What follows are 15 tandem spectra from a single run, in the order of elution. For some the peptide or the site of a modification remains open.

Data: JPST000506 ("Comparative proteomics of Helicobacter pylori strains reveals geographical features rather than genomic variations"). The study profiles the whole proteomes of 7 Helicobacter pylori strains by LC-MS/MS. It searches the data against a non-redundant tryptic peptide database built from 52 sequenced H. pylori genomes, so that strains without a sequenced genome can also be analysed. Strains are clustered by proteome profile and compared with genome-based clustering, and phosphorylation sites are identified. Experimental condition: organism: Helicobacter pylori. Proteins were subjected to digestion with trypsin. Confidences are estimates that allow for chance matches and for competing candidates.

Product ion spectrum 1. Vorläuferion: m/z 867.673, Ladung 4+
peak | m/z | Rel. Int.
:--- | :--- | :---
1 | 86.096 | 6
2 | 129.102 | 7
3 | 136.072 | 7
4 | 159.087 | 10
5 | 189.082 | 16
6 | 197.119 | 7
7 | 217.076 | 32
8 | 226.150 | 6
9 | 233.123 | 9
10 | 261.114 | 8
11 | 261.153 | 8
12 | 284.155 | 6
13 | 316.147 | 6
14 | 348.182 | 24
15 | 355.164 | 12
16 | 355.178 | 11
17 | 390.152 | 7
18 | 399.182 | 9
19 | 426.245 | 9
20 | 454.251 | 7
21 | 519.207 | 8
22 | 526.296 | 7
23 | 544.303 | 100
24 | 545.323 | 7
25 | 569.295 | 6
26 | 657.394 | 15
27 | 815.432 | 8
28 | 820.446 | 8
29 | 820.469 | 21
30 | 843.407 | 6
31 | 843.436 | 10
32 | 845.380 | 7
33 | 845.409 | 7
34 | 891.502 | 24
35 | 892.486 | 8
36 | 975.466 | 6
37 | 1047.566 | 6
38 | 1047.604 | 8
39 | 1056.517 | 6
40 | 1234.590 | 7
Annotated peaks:
ion	m/z
y5	544.303
b2	217.076
y8	891.502
y3	348.182
a2	189.082
y6	657.394
int. PAW	355.178
immonium W	159.087
b4-H2O	399.182
y2	261.153
int. PYEE	519.207
y7	820.446
y5-H2O	526.296
y1-H2O	129.102
immonium Y	136.072
int. PK	226.150
immonium L/I	86.096
int. PVS	284.155
y10	1047.566
b10	1056.517
int. LSD	316.147
Potential peptides: {"SELSDAPAWVFEDPKVPYEEMGVAYIPVSNK": "90%"}
Modified residues: none; Measured neutral mass: 3466.663 Da

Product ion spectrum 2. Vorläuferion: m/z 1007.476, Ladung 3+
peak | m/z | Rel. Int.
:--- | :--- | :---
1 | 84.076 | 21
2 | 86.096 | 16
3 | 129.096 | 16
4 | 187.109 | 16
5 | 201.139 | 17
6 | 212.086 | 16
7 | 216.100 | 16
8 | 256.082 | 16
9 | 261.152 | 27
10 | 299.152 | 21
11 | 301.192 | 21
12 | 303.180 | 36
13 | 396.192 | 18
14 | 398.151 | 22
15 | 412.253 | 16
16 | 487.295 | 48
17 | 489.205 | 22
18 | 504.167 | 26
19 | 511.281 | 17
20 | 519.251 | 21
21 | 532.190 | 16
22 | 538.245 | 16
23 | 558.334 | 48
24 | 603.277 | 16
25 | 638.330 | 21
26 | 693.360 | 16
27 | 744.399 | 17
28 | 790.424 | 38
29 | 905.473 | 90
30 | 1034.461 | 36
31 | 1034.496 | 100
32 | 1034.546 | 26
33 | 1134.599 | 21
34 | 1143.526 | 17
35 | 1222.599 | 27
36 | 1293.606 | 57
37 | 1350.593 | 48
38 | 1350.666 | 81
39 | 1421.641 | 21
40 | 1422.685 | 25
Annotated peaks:
ion	m/z
y10	1034.496
y9	905.473
y12	1293.606
y6	558.334
y13	1350.593
y5	487.295
y8	790.424
y3	303.180
b4-NH3	489.205
y14	1421.641
immonium L/I	86.096
int. QVAI	412.253
Potential peptides: {"YDVQVAIHTDTLNEAGC(+57.02)VEDTMAAIAGR": "90%"}
Modified residues: carbamidomethylation on C17; Protein match: Urease subunit beta (ureB, P69996); Species: Helicobacter pylori; Measured neutral mass: 3019.406 Da

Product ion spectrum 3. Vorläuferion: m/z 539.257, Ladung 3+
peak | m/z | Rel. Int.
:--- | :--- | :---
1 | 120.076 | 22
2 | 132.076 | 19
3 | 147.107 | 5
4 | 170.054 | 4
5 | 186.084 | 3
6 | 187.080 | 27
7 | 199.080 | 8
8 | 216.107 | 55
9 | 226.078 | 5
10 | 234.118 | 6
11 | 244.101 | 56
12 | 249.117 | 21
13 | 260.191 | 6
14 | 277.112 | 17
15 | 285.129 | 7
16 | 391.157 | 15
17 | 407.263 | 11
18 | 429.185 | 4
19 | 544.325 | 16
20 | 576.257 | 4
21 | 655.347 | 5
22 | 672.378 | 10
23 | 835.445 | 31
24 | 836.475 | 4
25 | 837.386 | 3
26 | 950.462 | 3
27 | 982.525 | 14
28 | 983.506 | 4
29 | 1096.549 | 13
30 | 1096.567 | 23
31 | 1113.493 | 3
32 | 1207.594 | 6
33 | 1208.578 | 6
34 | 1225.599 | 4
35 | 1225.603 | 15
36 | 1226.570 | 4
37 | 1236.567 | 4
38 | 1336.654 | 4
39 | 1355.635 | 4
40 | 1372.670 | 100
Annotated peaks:
ion	m/z
y10	1372.670
b2	244.101
a2	216.107
y6	835.445
y4	544.325
int. FEN	391.157
y7	982.525
y8	1096.549
y3	407.263
y5	672.378
int. HF	285.129
y9-H2O	1207.594
y9-NH3	1208.578
y2	260.191
y5-NH3	655.347
int. YQH	429.185
y10-NH3	1355.635
int. FYQH	576.257
y9	1225.599
Potential peptides: {"GWFENFYQHFLK": "99%"}
Modified residues: none; Protein match: Adenosine deaminase (HP_0267, O25046); Species: Helicobacter pylori; Measured neutral mass: 1614.749 Da

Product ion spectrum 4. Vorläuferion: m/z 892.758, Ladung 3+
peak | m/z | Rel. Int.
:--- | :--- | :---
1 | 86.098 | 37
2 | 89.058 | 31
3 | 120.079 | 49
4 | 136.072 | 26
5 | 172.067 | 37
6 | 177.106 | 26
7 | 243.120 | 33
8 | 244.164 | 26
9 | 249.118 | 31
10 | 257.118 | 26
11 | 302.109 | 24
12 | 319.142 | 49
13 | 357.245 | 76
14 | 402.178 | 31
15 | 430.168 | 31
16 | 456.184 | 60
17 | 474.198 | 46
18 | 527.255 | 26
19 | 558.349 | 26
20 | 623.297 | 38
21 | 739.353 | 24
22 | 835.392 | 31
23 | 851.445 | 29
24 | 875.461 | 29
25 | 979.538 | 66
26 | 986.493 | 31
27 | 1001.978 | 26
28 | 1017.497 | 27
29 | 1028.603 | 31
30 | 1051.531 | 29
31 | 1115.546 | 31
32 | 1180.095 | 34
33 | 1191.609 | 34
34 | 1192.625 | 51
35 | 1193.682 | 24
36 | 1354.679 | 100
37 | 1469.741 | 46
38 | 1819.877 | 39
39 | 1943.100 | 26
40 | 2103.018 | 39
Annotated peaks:
ion	m/z
y11	1354.679
y3	357.245
y8	979.538
b3	319.142
immonium F	120.079
y12	1469.741
immonium L/I	86.098
b2	172.067
y10	1191.609
b5-NH3	430.168
y19 2+	1115.546
y18 2+	1051.531
y17 2+	1001.978
b3-NH3	302.109
Potential peptides: {"NGFGAQVALSMMDYPDFGFRDPLK": "90%"}
Modified residues: none; Protein match: Flagellar assembly factor FliW 1 (fliW1, O25769); Species: Helicobacter pylori; Measured neutral mass: 2675.252 Da

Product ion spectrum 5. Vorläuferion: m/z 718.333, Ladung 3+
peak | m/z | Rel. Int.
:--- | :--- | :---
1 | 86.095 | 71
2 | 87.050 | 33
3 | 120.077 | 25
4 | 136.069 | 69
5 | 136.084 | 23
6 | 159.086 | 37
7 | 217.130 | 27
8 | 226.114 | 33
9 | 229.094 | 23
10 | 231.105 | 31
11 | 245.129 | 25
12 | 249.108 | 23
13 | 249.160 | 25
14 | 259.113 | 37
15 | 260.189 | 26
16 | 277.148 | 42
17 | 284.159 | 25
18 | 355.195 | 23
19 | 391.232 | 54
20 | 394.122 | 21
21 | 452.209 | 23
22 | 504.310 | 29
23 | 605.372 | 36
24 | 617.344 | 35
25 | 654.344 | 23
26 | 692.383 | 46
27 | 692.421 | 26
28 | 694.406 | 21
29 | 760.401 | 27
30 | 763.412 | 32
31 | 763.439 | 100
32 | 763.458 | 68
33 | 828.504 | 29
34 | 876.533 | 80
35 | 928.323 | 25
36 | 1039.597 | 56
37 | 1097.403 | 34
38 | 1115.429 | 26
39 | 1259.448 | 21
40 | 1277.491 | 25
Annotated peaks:
ion	m/z
y7	763.439
y8	876.533
immonium L/I	86.095
y9	1039.597
y3	391.232
y6	692.383
b2-H2O	259.113
y5	605.372
b9-NH3	1097.403
y4	504.310
y2	260.189
int. LM	245.129
b8	928.323
b10	1277.491
b10-H2O	1259.448
int. YDD	394.122
Potential peptides: {"EFSGNYDDWYIASTLMIK": "99%"}
Modified residues: none; Measured neutral mass: 2151.977 Da

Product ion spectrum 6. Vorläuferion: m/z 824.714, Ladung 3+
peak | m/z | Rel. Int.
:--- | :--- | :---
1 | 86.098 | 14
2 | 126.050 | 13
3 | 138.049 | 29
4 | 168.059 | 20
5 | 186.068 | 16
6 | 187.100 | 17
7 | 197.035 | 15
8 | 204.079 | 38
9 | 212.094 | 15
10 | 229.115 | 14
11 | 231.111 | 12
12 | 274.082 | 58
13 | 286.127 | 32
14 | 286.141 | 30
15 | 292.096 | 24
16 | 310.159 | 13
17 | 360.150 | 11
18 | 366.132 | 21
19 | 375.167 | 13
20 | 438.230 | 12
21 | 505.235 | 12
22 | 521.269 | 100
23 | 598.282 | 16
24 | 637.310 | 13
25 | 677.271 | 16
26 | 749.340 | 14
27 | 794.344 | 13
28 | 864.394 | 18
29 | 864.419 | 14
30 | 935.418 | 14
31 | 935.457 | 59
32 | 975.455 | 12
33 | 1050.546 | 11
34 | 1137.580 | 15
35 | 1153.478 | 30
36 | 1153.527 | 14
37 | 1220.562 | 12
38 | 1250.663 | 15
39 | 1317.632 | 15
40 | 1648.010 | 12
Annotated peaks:
ion	m/z
y4	521.269
y8	935.457
b10	1153.478
y7	864.419
immonium L/I	86.098
b7	794.344
int. PNY	375.167
b2-H2O	231.111
y11	1220.562
Potential peptides: {"FTLGDMEMLDVEGVADIDPNYK": "45%", "FTLGDMEMLDVEGVADLDPNYK": "45%"}
The I/L forms fit the peaks equally well.
Measured neutral mass: 2471.120 Da
Apparently also in the isolation window: DVAILSEVDGIVSFGK (2+), giving b3 286.141, y4 438.230, y10 1050.546, y11 1137.580, y12 1250.663

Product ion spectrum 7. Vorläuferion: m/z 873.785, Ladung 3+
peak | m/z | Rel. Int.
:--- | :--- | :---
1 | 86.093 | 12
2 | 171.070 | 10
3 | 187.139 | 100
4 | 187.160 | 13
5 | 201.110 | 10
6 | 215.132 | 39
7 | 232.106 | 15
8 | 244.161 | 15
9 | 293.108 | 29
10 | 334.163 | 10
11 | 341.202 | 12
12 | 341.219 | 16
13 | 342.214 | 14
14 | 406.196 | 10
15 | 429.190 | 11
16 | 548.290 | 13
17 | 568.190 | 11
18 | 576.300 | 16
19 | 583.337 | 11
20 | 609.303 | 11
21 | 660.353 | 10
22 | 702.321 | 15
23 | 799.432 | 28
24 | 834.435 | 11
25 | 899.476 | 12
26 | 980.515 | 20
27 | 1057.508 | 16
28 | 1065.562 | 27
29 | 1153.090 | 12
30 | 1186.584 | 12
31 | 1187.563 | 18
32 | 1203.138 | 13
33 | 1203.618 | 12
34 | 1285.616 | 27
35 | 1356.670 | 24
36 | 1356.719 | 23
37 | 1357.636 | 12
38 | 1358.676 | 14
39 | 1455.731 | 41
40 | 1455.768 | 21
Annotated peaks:
ion	m/z
a2	187.139
y13	1455.731
b2	215.132
int. YE	293.108
y7	799.432
b10	1065.562
y11	1285.616
y12	1356.670
y17 2+	980.515
y3	341.219
y9	1057.508
y2	244.161
y22 2+	1203.138
y10	1186.584
y15 2+	834.435
y5	583.337
int. LYE	406.196
b7	660.353
Potential peptides: {"TLTSSGLYEIVVAVEEESENKPPK": "99%"}
Modified residues: none; Measured neutral mass: 2618.333 Da

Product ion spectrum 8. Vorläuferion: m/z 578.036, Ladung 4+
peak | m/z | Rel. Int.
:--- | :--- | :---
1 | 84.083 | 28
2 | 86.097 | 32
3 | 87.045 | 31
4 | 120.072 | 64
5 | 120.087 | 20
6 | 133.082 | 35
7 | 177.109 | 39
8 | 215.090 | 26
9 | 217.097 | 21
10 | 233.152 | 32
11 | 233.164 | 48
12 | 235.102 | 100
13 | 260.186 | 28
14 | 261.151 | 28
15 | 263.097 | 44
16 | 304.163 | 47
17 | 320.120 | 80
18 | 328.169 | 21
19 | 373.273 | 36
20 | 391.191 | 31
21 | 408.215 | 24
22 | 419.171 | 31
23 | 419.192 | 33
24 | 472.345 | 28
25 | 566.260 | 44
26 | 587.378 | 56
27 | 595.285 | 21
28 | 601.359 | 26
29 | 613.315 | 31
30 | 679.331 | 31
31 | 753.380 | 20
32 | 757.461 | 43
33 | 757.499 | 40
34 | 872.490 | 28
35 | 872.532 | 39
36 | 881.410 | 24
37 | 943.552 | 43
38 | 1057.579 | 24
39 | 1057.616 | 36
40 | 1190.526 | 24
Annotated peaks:
ion	m/z
a2	233.164
immonium L/I	86.097
y3-NH3	391.191
b2	261.151
immonium K-NH3	84.083
y3	408.215
y10 2+	595.285
Potential peptides: {"IFGSIVENFIGGYHGYFFNK": "60%"}
Measured neutral mass: 2308.115 Da

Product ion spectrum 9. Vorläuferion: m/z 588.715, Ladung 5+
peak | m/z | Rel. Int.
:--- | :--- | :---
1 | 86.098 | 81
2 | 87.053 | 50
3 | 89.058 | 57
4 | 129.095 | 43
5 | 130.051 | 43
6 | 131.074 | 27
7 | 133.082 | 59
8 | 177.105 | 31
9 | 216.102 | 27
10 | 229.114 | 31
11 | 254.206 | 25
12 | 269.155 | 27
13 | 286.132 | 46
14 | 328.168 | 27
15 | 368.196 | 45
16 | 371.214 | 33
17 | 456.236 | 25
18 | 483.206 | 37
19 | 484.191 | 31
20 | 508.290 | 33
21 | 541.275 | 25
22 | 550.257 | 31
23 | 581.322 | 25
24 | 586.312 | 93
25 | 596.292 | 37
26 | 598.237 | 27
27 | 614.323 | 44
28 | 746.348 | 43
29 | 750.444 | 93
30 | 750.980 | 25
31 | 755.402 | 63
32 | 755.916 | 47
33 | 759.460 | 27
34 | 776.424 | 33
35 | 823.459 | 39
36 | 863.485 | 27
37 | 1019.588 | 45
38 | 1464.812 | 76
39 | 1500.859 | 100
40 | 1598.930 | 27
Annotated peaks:
ion	m/z
y13 2+	750.444
immonium L/I	86.098
a2	87.053
y9	1019.588
b5-H2O	368.196
b7	614.323
b7-H2O	596.292
y14	1598.930
y7	759.460
Potential peptides: {"GGSIADIIQEGWNVPNRIPYASELLVK": "60%"}
Measured neutral mass: 2938.539 Da

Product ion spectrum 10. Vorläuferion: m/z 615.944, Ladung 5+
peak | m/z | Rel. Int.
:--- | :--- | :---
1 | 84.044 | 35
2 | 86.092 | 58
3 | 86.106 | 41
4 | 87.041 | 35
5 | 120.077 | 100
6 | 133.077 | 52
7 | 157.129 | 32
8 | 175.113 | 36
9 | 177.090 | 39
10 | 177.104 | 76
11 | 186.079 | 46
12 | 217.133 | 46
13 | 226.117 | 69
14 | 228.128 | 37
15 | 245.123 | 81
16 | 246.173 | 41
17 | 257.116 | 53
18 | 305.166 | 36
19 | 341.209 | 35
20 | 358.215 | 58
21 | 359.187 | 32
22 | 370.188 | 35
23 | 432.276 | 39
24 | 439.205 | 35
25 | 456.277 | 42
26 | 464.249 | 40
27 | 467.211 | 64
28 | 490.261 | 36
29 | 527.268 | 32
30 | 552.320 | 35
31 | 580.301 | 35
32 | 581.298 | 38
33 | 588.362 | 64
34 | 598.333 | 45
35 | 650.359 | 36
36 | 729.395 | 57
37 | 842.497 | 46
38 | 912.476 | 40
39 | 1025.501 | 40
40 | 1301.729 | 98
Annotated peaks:
ion	m/z
immonium F	120.077
y14	1301.729
b5-H2O	467.211
y6	588.362
b3	257.116
b2	186.079
b6	598.333
y2	246.173
y4	432.276
b6-NH3	581.298
b6-H2O	580.301
Potential peptides: {"ANALDLIGFNFPFIIKPNSAGSSLGVSVVK": "60%"}
Measured neutral mass: 3074.684 Da

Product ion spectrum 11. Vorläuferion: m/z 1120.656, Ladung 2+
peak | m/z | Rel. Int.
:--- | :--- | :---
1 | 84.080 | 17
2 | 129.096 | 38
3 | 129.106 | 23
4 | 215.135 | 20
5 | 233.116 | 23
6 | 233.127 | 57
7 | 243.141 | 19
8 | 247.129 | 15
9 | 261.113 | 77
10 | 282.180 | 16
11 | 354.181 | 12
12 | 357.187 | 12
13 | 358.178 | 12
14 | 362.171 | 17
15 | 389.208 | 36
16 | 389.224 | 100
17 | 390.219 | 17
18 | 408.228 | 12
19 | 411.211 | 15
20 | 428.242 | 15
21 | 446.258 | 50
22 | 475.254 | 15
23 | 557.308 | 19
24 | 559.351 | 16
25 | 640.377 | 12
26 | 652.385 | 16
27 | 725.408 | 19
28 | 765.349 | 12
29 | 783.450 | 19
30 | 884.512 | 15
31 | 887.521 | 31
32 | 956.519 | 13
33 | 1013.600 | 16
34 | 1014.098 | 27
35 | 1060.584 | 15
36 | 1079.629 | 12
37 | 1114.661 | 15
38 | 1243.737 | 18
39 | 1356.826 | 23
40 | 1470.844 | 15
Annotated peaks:
ion	m/z
y3	389.224
y4	446.258
y8	887.521
y18 2+ 13C	1014.098
y12	1356.826
b2	215.135
int. PYKPA	557.308
y7-NH3	783.450
y11	1243.737
immonium K-NH3	84.080
int. TPY	362.171
int. PAI	282.180
y18 2+	1013.600
y5	559.351
y4-H2O	428.242
b4	475.254
y10	1114.661
b8	884.512
y17-NH3 2+	956.519
Potential peptides: {"ITPYKPAILENLSQLLGLEK": "90%"}
Modified residues: none; Protein match: Bifunctional enzyme IspD/IspF (ispDF, O25664); Species: Helicobacter pylori; Measured neutral mass: 2239.297 Da

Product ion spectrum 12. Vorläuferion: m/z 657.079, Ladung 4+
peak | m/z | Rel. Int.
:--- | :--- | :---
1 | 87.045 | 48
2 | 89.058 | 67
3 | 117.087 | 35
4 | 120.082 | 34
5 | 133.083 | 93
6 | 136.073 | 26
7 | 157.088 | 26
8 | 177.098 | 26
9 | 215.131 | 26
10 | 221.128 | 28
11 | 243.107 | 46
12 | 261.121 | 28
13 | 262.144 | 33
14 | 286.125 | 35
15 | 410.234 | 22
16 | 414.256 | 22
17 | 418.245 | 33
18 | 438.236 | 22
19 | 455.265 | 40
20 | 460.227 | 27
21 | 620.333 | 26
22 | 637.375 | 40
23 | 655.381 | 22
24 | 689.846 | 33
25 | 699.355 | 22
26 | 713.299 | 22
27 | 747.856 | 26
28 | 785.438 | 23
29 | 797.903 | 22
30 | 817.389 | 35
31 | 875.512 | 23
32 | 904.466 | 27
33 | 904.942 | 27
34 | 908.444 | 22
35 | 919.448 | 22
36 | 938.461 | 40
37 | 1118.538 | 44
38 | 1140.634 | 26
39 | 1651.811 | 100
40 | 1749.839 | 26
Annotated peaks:
ion	m/z
y13	1651.811
int. GAN	243.107
y8	1118.538
b7-H2O	637.375
b5	455.265
y7-NH3	938.461
y13-H2O 2+	817.389
immonium F	120.082
y3	418.245
y2	262.144
y10 2+	689.846
y10 3+	460.227
y15 2+	904.466
b7	655.381
b5-NH3	438.236
y12 2+	797.903
Potential peptides: {"VGANLVTYGVGTDFLYNFFERSR": "90%"}
Modified residues: none; Measured neutral mass: 2624.287 Da

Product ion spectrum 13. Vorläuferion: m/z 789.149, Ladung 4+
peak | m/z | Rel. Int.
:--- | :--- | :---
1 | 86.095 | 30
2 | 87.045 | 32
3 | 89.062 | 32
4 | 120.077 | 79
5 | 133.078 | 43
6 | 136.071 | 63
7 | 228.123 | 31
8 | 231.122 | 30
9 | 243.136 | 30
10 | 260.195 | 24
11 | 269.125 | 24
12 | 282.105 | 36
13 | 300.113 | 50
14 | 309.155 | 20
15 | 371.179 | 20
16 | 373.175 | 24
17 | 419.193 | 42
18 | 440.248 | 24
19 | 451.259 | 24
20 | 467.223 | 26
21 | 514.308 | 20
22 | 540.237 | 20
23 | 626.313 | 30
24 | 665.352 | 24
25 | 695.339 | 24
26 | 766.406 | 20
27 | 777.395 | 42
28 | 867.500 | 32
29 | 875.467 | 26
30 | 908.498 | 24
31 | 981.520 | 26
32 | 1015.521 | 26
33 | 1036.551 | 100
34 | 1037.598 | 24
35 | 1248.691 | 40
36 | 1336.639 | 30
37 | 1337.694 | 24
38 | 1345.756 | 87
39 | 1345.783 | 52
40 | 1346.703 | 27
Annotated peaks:
ion	m/z
b9	1036.551
y12	1345.756
y11	1248.691
y7	867.500
immonium L/I	86.095
b2	243.136
y2	260.195
int. PNG	269.125
b6	695.339
y9	1037.598
int. PPN	309.155
Potential peptides: {"IEEVHSVLEPSDFYYPPNGLFFEIALK": "90%"}
Modified residues: none; Protein match: Replicative DNA helicase DnaB (dnaB, O25916); Species: Helicobacter pylori; Measured neutral mass: 3152.567 Da

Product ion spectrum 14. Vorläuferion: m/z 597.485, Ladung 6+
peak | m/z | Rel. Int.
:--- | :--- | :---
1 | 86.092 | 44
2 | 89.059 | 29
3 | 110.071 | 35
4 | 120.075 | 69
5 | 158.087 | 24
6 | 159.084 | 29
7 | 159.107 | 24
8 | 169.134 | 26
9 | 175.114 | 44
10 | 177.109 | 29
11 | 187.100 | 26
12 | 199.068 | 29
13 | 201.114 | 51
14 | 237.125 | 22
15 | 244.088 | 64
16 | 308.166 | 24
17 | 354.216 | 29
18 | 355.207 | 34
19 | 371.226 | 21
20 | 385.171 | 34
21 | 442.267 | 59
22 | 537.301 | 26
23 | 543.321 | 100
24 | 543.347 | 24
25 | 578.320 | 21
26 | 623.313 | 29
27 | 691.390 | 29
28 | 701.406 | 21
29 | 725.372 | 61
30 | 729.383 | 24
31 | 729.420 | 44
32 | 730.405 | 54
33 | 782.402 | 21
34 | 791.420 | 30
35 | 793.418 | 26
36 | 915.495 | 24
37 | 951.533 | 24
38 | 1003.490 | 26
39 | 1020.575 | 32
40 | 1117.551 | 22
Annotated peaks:
ion	m/z
y5	543.321
y4	442.267
y1	175.114
y6	729.420
immonium H	110.071
b4-H2O	385.171
b8-H2O	791.420
b2-H2O	199.068
y3-NH3	354.216
y1-NH3	158.087
int. VAH	308.166
y8	915.495
b21-NH3 2+	1117.551
y3	371.226
Potential peptides: {"ESVSVAHVEAVSKLPSKEELMGMLLSVWTAPVR": "60%"}
Measured neutral mass: 3578.866 Da

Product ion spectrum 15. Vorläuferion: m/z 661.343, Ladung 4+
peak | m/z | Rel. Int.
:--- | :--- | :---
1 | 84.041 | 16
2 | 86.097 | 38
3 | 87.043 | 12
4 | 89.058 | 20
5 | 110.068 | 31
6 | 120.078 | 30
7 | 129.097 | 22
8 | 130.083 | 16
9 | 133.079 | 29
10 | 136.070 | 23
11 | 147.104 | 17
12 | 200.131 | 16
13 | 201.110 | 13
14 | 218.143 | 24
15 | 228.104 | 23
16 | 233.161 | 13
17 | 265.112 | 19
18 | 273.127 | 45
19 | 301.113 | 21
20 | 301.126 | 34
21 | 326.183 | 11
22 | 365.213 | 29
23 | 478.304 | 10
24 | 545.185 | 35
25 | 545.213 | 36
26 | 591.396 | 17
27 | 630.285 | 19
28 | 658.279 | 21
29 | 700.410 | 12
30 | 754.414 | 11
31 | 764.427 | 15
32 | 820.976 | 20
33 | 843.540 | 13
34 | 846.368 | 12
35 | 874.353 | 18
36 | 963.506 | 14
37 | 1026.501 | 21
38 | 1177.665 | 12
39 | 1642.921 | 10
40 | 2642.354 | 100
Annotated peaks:
ion	m/z
prec	2642.354
a2	273.127
immonium L/I	86.097
b4	545.185
b2	301.126
a1	110.068
immonium F	120.078
y3	365.213
y2	218.143
b17 2+	1026.501
b5	658.279
y14 2+	820.976
int. TY	265.112
a5	630.285
b7	874.353
y5	591.396
immonium E-H2O	84.041
y1-NH3	130.083
y13 2+	764.427
a7	846.368
y4	478.304
Potential peptides: {"HYEDLSEKISRVMTYAQLLFAK": "90%"}
Modified residues: none; Protein match: M3 family oligoendopeptidase (F7218_01730, A0A7K1NZH6); Species: Helicobacter pylori; Measured neutral mass: 2641.343 Da